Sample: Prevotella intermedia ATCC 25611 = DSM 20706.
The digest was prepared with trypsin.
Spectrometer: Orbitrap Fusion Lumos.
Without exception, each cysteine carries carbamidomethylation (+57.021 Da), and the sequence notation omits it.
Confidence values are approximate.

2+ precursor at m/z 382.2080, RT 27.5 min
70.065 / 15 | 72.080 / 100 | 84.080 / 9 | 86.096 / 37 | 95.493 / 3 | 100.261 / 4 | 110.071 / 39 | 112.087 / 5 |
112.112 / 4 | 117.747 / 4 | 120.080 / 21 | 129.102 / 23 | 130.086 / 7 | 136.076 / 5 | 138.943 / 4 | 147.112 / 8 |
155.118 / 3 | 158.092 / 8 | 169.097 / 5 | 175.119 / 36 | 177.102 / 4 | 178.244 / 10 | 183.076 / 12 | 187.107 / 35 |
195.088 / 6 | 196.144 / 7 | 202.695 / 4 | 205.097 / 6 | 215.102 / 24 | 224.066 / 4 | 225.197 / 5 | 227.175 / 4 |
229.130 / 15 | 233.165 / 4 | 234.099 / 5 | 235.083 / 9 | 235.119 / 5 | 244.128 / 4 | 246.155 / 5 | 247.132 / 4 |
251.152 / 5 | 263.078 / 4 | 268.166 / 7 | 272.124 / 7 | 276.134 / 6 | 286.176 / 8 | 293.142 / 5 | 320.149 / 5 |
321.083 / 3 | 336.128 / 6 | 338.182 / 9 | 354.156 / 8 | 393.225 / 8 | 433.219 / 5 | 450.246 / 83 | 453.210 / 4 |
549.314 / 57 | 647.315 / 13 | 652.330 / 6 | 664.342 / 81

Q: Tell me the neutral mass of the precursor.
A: In daltons, 762.401, from (m/z − 1.00728) × 2.

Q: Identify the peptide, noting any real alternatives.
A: VDVGFAR, probability 99%

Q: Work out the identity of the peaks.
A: 72.080 is Imm-V, 450.246 is y4+, 664.342 is y6+, 549.314 is y5+, 175.119 is y1+, 187.107 is a2+, 215.102 is b2+, 120.080 is Imm-F, 229.130 is y2-NH3+, 647.315 is y6-NH3+, 393.225 is y3+, 158.092 is y1-NH3+, 286.176 is a3+, 272.124 is internal-DVG, 205.097 is internal-GF, 276.134 is internal-GFA, 112.087 is Imm-R-NH3, 246.155 is y2+, 433.219 is y4-NH3+, 177.102 is internal-GF-CO

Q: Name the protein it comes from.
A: ATPase (CTM62_07185, A0A2D3L7F9), residues 78 to 84; number of other genes with the same peptide: 8.

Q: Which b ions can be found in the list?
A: b2.

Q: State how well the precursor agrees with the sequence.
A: The m/z should be 382.2085 in theory, so the error is -1.3 ppm.

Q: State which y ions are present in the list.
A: y1, y2, y3, y4, y5 and y6.